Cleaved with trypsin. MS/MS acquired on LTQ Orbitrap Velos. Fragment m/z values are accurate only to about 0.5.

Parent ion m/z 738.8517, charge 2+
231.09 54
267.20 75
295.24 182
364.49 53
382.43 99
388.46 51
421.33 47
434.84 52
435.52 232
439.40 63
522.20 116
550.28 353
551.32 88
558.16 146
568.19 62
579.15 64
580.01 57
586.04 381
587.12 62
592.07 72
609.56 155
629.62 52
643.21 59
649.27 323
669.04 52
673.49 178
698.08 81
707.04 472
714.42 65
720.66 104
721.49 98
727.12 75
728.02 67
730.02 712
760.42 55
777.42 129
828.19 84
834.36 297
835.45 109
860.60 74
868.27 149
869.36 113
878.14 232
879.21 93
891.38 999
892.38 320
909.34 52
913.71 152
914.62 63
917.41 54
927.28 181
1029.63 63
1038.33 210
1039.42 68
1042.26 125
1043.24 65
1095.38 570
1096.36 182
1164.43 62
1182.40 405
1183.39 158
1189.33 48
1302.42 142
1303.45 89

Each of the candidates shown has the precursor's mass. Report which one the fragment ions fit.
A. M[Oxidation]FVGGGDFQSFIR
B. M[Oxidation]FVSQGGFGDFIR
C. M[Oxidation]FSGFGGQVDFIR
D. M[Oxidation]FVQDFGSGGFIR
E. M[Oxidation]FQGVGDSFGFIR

Best fit: C
Matched b and y fragment ions: 8 for A, 12 for B, 20 for C, 8 for D and 9 for E.

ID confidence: 0.99
Peak annotations:
- 267.20: a2
- 295.24: b2
- 550.28: y4
- 551.32: y4 iso1
- 558.16: a5
- 568.19: b5-H2O
- 586.04: b5
- 587.12: b5 iso1
- 643.21: b6
- 649.27: y5
- 730.02: precursor-H2O++
- 760.42: y6-NH3
- 777.42: y6
- 828.19: b8
- 834.36: y7
- 835.45: y7 iso1
- 891.38: y8
- 892.38: y8 iso1
- 909.34: b9-H2O
- 927.28: b9
- 1038.33: y9
- 1039.42: y9 iso1
- 1042.26: b10
- 1043.24: b10 iso1
- 1095.38: y10
- 1096.36: y10 iso1
- 1164.43: y11-H2O
- 1182.40: y11
- 1183.39: y11 iso1
- 1189.33: b11
- 1302.42: b12
- 1303.45: b12 iso1